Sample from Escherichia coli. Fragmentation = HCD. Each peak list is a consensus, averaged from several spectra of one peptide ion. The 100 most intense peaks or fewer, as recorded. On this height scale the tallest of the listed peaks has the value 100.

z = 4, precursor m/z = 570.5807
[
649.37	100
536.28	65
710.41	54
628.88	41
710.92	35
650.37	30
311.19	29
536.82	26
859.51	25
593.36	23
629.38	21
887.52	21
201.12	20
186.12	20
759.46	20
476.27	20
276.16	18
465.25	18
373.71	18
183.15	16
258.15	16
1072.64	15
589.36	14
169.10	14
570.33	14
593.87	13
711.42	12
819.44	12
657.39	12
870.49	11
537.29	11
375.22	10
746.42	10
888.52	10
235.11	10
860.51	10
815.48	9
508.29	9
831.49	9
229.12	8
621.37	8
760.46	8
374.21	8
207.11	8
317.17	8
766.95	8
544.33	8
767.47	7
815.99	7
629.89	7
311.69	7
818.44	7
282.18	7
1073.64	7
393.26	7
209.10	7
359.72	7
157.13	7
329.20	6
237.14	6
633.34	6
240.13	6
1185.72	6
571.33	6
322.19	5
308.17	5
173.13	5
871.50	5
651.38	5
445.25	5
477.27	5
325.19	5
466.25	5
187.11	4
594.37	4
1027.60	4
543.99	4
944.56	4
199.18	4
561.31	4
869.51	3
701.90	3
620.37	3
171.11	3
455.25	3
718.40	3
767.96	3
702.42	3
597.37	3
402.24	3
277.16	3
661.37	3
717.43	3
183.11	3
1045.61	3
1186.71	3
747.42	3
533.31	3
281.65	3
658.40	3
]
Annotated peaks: 276.16 [y2 +EK], 375.22 [y3 +V], 476.27 [y4 +T], 589.36 [y5 +L], 759.46 [y7 +GL], 887.52 [y8 +Q], 1186.71 [y10 +IK(cm)], 229.12 [b2 +DL], 465.25 [b4 +VH], 536.28 [b5 +A], 649.37 [b6 +I], 325.19 [b6²⁺], 746.42 [b7 +P], 373.71 [b7²⁺], 859.51 [b8 +L], 258.15 [y2-H2O], 869.51 [y8-H2O], 870.49 [y8-NH3], 620.37 [y11-H2O²⁺], 701.90 [y12-H2O²⁺], 201.12 [a2], 508.29 [a5], 621.37 [a6], 171.11 [int(GL)], 207.11 [int(YA-CO)], 209.10 [int(HA)], 235.11 [int(YA)], 237.14 [int(VH)], 277.16 [int(LY)], 282.18 [int(AIP)], 308.17 [int(VHA)], 322.19 [int(HAI)], 374.21 [int(PLY)], 445.25 [int(PLYA)], 466.25 [b4 iso1], 477.27 [y4 iso1], 537.29 [b5 iso1], 650.37 [b6 iso1], 651.38 [b6 iso2], 747.42 [b7 iso1], 760.46 [y7 iso1], 860.51 [b8 iso1], 871.50 [y8-NH3 iso1], 888.52 [y8 iso1]
Candidate peptides:
- DLVHAIPLYAIK(cm)QGLLTVEK [99%]
Elemental formula: C106H175N25O30
Matched intensity: 51%
Organism: Escherichia coli